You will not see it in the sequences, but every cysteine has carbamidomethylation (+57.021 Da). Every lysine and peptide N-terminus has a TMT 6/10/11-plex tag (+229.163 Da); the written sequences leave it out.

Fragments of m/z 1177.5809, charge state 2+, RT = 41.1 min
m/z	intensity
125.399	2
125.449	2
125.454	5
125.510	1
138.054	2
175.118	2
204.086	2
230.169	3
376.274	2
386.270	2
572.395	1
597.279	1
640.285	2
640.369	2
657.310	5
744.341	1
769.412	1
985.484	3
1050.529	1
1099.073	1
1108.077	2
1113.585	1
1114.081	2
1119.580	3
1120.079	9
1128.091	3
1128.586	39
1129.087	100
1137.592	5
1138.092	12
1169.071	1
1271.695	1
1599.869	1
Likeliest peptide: RQGS(ph)ELFLEGALSPPCQR, probability 0.90
Calculated mass: 2353.1453 Da
Precursor error: +0.8 ppm
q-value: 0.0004
Protein: Acetyl-CoA carboxylase 2 isoform X1 (acacb, A0AC58JNX1)
Species: Danio rerio
Residues the ladder does not order: Q2-E9, G10-L12, P14-Q17
Assignments:
125.399	2	?
125.449	2	?
125.454	5	?
125.510	1	?
138.054	2	?
175.118	2	y1
204.086	2	?
230.169	3	cleaved tag
376.274	2	?
386.270	2	b1
572.395	1	?
597.279	1	?
640.285	2	y5-NH3
640.369	2	b4-H3PO4
657.310	5	y5
744.341	1	y6
769.412	1	b5-H3PO4
985.484	3	y9
1050.529	1	?
1099.073	1	?
1108.077	2	?
1113.585	1	?
1114.081	2	?
1119.580	3	?
1120.079	9	?
1128.091	3	?
1128.586	39	precursor-H3PO4 2+
1129.087	100	precursor-H3PO4 2+ isotope
1137.592	5	?
1138.092	12	?
1169.071	1	precursor-NH3 2+
1271.695	1	b9-H3PO4
1599.869	1	b13-H3PO4

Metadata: Source species: Danio rerio. The sample: material: liver; extract: IMAC phosphopeptide enrichment; tmt mix: wild type and elovl6 knockout livers. Proteins were subjected to digestion with trypsin. Note that the data were acquired on Q Exactive Plus with HCD fragmentation.